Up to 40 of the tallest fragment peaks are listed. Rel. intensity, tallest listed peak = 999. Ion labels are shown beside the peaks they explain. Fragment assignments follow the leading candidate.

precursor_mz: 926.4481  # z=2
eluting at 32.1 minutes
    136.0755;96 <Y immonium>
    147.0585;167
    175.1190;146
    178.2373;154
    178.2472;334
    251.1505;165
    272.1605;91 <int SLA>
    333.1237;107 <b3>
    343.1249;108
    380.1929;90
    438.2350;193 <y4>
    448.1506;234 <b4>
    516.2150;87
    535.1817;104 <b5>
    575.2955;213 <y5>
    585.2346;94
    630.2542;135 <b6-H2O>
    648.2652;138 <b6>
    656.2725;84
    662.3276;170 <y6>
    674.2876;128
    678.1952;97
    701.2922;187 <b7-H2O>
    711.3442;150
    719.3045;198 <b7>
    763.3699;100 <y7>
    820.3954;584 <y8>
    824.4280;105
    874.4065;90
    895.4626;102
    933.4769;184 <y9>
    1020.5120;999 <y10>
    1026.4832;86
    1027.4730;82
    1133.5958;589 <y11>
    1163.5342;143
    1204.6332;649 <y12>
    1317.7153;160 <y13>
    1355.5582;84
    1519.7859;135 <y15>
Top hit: TGC(pam)DSLAISIGTSHGAYK
Estimated probability: 0.70
Alternative assignments: other 0.30
Measured neutral mass: 1850.882 Da

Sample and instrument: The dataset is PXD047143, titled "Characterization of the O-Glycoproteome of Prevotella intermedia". Source organism: Prevotella intermedia ATCC 25611 = DSM 20706. Recorded for this sample: strain: ATCC 25611. Digestion was done with trypsin. MS instrument: Orbitrap Fusion Lumos | fragmentation: HCD.